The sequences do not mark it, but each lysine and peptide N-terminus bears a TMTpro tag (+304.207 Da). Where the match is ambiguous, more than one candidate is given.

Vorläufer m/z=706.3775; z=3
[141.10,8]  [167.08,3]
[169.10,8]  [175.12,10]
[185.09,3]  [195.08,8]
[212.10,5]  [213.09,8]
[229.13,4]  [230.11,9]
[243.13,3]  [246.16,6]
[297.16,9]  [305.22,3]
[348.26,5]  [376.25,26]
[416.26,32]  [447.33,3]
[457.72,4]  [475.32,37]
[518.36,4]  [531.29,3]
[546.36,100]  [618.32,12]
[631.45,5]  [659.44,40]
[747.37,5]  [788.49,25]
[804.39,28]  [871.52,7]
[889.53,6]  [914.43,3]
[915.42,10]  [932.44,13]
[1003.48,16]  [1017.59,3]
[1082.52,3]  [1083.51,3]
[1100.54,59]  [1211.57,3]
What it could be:
#1 AVAIETQPAQGESDAVAR (99%)
Modifications: only the fixed ones
Molecular formula: C83[13C]7H150N24[15N]2O32
Monoisotopic mass: 2116.1085 Da
Precursor mass error: +1.0 ppm
Bonds covered: 16 of 17
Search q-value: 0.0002
Protein's organism: Mus musculus
Order not fixed by the main ion series: A15-V16
Fragment assignments: internal PA-CO = 141.10, internal PA = 169.10, y1 = 175.12, internal TQ-H2O = 212.10, y2-NH3 = 229.13, internal TQ = 230.11, internal IE = 243.13, y2 = 246.16, internal QPA = 297.16, tag ion = 305.22, a1 = 348.26, b1 = 376.25, y4 = 416.26, a2 = 447.33, y9-H2O^2 = 457.72, b2 = 475.32, a3 = 518.36, y5 = 531.29, b3 = 546.36, y6 = 618.32, a4 = 631.45, b4 = 659.44, y7 = 747.37, b5 = 788.49, y8 = 804.39, b6-H2O = 871.52, b6 = 889.53, y9-H2O = 914.43, y9-NH3 = 915.42, y9 = 932.44, y10 = 1003.48, b7 = 1017.59, y11-H2O = 1082.52, y11-NH3 = 1083.51, y11 = 1100.54, y12-NH3 = 1211.57

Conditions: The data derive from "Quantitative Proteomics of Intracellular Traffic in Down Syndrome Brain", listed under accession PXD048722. The sample was taken from Mus musculus. Cortex synaptic (Triton-insoluble) fraction; urea/thiourea extraction, barocycler trypsin digestion, TMTpro 16plex labelling, high-pH reversed-phase fractionation with concatenation; nanoLC C18 on Orbitrap Eclipse with FAIMS (CV -45/-60/-75), HCD MS2. Experimental condition: strain: Ts65Dn x B6C3F1 offspring; material: cerebral cortex synaptic fraction; extract: Triton-insoluble synaptic fraction. Protease for the digest: trypsin.